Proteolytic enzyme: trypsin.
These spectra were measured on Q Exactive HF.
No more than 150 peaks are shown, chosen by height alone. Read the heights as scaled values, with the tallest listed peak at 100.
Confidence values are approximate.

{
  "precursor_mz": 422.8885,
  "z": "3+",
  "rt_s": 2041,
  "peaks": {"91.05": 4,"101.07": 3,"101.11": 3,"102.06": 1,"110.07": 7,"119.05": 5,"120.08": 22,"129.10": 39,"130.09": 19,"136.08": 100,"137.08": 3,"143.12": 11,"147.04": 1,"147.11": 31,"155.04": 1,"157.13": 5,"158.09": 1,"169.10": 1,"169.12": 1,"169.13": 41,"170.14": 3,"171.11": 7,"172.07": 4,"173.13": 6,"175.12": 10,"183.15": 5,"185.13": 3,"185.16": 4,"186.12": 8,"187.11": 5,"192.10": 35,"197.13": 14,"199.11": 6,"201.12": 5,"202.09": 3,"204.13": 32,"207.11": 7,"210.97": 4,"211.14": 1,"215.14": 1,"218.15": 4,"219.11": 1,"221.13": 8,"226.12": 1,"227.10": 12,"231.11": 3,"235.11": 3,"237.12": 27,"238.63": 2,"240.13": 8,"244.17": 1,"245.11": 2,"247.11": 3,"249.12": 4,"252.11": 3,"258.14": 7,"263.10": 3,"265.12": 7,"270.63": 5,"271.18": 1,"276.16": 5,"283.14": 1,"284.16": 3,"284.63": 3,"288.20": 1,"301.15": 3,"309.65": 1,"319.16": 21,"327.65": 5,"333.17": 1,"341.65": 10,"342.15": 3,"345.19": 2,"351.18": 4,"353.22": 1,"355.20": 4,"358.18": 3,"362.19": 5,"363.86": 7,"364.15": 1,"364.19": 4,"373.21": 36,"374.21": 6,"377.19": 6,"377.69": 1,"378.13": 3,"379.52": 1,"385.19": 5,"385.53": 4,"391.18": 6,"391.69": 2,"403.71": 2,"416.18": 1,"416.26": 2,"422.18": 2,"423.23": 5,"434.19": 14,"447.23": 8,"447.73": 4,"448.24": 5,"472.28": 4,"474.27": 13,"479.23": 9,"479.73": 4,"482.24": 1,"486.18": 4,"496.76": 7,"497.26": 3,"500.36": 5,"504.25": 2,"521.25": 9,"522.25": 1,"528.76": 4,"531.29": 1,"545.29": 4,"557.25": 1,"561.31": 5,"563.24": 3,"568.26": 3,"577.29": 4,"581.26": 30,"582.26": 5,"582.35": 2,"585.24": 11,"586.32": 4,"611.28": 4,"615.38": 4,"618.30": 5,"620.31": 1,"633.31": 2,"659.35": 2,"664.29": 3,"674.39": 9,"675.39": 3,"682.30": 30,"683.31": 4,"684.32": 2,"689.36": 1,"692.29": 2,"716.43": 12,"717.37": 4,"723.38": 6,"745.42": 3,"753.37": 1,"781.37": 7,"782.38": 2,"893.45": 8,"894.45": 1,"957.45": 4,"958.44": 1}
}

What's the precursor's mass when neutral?
Take the m/z, subtract 1.00728, multiply what remains by 3, and you get 1265.644 Da.

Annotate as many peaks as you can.
101.11,imm. K
102.06,imm. E
110.07,imm. H
129.10,y_1-H2O+
130.09,y_1-NH3+
147.11,y_1+
183.15,a_2+
187.11,y_3++
211.14,b_2+
258.14,y_2-H2O+
276.16,y_2+
355.20,y_3-H2O+
362.19,y_6++
373.21,y_3+
374.21,y_3+ M+1
385.19,y_10+++
385.53,y_10+++ M+1
447.23,y_8-CH4SO++
447.73,y_8-CH4SO++ M+1
472.28,y_4+
479.23,y_8++
479.73,y_8++ M+1
496.76,y_9-CH4SO++
497.26,y_9-CH4SO++ M+1
528.76,y_9++
545.29,y_10-CH4SO++
577.29,y_10++
586.32,y_5+
723.38,y_6+
893.45,y_8-CH4SO+
894.45,y_8-CH4SO+ M+1
957.45,y_8+
958.44,y_8+ M+1

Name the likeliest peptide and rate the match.
IPVSM[Oxidation]HNVPEK (confident)